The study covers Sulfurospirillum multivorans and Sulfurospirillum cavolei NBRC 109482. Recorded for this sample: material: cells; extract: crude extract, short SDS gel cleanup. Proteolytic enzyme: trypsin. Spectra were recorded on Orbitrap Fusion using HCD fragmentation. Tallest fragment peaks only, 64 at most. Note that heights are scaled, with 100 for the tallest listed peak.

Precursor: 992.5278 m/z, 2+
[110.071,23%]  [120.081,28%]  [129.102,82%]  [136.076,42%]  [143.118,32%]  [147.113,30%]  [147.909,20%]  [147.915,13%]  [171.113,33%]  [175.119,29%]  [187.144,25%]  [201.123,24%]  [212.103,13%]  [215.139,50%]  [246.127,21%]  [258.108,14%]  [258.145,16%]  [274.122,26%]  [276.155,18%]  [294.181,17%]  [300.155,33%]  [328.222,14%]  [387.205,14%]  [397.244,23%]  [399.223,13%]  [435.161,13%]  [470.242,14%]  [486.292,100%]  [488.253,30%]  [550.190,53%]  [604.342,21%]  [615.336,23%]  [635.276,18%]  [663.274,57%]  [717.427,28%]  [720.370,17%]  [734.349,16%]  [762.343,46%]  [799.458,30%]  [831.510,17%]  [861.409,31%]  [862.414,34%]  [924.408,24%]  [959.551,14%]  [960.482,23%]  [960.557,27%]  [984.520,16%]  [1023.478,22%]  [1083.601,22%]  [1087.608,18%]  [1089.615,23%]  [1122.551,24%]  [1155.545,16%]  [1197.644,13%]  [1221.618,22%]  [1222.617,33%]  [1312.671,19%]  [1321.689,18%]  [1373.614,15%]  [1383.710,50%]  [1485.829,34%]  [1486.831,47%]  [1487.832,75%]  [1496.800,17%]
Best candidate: TLIC(cam)IADNGGGIALEPIEK (prob. 0.99)
PTMs: carbamidomethylation on C4
Elemental formula: C86H146N22O29S
Mass error: +3.2 ppm
Cleavages seen: 12 of 18
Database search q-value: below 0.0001
Protein: histidine kinase (SMUL_2571, A0AA86E3G8)
Location: 494-512
Peaks accounted for: 486.292 [y4], 129.102 [y1-H2O], 215.139 [b2], 1383.710 [y14], 300.155 [int. IAD], 488.253 [b4], 147.113 [y1], 799.458 [y7], 187.144 [a2], 615.336 [y5], 1083.601 [y11], 1312.671 [y13], 276.155 [y2], 1496.800 [y15], 258.145 [y2-H2O], 470.242 [b4-H2O], 387.205 [int. LIC(cam)], 328.222 [b3], 1197.644 [y12]